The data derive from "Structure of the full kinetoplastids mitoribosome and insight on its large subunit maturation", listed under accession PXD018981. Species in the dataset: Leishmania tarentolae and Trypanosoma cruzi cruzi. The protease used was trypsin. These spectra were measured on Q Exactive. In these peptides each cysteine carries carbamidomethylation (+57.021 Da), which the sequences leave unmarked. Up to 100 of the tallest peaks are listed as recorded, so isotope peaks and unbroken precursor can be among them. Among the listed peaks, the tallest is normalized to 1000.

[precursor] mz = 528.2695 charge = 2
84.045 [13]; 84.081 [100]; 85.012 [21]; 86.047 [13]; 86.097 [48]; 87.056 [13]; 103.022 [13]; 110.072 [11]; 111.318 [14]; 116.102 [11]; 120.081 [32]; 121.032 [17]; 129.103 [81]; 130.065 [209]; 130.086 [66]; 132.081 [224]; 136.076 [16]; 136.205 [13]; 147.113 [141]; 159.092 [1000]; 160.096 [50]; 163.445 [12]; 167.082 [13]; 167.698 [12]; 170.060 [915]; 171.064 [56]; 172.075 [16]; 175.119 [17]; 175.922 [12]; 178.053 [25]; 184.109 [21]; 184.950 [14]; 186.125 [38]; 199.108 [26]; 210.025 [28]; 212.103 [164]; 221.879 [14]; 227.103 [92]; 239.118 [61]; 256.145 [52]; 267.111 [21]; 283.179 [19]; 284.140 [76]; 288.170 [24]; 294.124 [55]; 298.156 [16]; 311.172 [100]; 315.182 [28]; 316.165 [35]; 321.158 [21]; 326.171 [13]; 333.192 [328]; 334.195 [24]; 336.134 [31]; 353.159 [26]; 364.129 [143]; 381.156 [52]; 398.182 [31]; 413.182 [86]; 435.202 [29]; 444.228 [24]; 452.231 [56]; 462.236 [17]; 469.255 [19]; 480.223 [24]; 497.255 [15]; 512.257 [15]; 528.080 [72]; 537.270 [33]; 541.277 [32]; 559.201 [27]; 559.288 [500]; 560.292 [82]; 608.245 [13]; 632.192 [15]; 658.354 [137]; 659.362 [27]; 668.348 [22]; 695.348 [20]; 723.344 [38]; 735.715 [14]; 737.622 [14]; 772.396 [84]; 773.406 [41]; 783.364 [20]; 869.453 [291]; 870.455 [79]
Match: WPNVPEWK - 0.99
Intensity explained: 62%
Bonds covered: 7 of 7
Taxon: Leishmania tarentolae
Neutral mass: 1054.524 Da
Order not shown by the fragments: none
Assigned peaks:
147.113 → y1
333.192 → y2
462.236 → y3
559.288 → y4
658.354 → y5
772.396 → y6
869.453 → y7
284.140 → b2
398.182 → b3
497.255 → b4
723.344 → b6
129.103 → y1-H2O
130.086 → y1-NH3
315.182 → y2-H2O
316.165 → y2-NH3
444.228 → y3-H2O
541.277 → y4-H2O
381.156 → b3-NH3
480.223 → b4-NH3
256.145 → a2
469.255 → a4
695.348 → a6
184.109 → int. PN-CO
199.108 → int. PE-CO
212.103 → int. PN
227.103 → int. PE
311.172 → int. PNV
326.171 → int. VPE
413.182 → int. PEW
537.270 → int. PNVPE
84.045 → E-H2O immonium
84.081 → K-NH3 immonium
87.056 → N immonium
159.092 → W immonium
160.096 → W immonium isotope
334.195 → y2 isotope
560.292 → y4 isotope
659.362 → y5 isotope
773.406 → y6 isotope
870.455 → y7 isotope